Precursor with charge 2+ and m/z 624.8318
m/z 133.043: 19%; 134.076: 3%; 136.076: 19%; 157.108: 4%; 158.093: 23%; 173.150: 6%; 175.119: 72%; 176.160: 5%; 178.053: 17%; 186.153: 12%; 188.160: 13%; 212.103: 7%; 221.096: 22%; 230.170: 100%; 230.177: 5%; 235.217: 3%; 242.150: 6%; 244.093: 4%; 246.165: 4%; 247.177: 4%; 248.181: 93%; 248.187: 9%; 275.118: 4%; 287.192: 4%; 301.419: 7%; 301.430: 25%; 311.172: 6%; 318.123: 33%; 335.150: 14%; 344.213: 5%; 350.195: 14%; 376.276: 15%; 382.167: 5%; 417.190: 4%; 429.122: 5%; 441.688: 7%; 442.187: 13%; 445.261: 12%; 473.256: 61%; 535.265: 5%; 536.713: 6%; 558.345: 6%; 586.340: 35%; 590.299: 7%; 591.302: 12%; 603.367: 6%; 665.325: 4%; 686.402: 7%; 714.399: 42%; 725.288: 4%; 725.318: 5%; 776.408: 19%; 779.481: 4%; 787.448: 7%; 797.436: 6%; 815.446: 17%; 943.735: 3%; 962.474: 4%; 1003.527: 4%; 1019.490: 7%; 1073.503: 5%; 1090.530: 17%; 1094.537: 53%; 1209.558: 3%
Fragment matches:
y_1 175.119
y_2 335.150
y_4 535.265
y_6 776.408
y_8 962.474
b_1 287.192
b_2 344.213
b_3 473.256
b_4 586.340
b_5 714.399
b_6 815.446
y_1-H2O 157.108
y_1-NH3 158.093
y_2-NH3 318.123
y_3-NH3 417.190
b_6-H2O 797.436
a_3 445.261
a_4 558.345
a_5 686.402
a_6 787.448
C(cam) immonium 133.043
intact tag 230.170
Rank 1: [+229.1629]-GGELQTVC[+57.0215]R
Confidence: 99%
Chemical formula: C48[13C]4H90N15[15N]O17S
Monoisotopic mass: 1247.6495 Da
Precursor mass error: -0.4 ppm
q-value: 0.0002
Protein's organism: Mus musculus
Neutral mass: 1247.649 Da
Order taken from the database: none

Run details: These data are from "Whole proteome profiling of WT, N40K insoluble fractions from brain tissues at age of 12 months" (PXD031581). The sample was sourced from Mus musculus. The protease here was trypsin. These are HCD spectra acquired on Q Exactive HF.